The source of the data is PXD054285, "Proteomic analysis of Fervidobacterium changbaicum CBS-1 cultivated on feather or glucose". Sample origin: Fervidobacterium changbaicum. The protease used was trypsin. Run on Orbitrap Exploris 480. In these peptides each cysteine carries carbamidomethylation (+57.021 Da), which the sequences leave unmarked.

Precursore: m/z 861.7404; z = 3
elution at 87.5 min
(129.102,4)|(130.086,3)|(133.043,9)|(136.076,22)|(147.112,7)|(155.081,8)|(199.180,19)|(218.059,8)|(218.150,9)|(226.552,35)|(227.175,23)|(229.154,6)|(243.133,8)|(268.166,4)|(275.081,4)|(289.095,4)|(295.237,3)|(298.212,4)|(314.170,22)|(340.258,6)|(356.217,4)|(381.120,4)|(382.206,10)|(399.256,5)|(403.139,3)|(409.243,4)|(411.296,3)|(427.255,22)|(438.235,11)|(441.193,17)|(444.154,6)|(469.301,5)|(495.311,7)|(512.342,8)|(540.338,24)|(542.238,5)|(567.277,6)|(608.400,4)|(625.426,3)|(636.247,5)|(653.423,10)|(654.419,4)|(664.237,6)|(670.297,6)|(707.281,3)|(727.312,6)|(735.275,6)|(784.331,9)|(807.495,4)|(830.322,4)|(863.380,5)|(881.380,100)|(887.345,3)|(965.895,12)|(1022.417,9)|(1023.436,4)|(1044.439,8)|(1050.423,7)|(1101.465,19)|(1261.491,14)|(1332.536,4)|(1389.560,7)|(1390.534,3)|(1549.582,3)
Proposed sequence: LILEALPGINCGACGYPGCEGYAK
How sure: 0.99
PTMs: only the fixed ones
Molecular formula: C112H175N29O35S3
Bonds covered: 19 of 23
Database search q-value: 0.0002
Organism: Fervidobacterium changbaicum
Observed mass: 2582.199 Da
Order not fixed by the main ion series: P7-G8, I9-N10, G21-Y22
Peak assignments:
y1-H2O 129.102
y1-NH3 130.086
immonium C(cam) 133.043
immonium Y 136.076
y1 147.112
internal-PG 155.081
a2 199.180
internal-CG 218.059
y2 218.150
b2 227.175
internal-LE 243.133
internal-LPG 268.166
internal-NC 275.081
internal-CGA 289.095
internal-LEA 314.170
b3 340.258
internal-ILE 356.217
internal-CGY 381.120
internal-PGIN 382.206
internal-NCGA 403.139
internal-ILEA 427.255
y4 438.235
y8^2 441.193
internal-PGCE 444.154
b4 469.301
a5 512.342
b5 540.338
internal-PGINC 542.238
y5 567.277
a6 625.426
b6 653.423
internal-PGCEGY 664.237
y6 727.312
y7 784.331
b8 807.495
y8 881.380
y18^2 965.895
y9 1044.439
y10 1101.465
y11 1261.491
y12 1332.536
y13 1389.560
y14 1549.582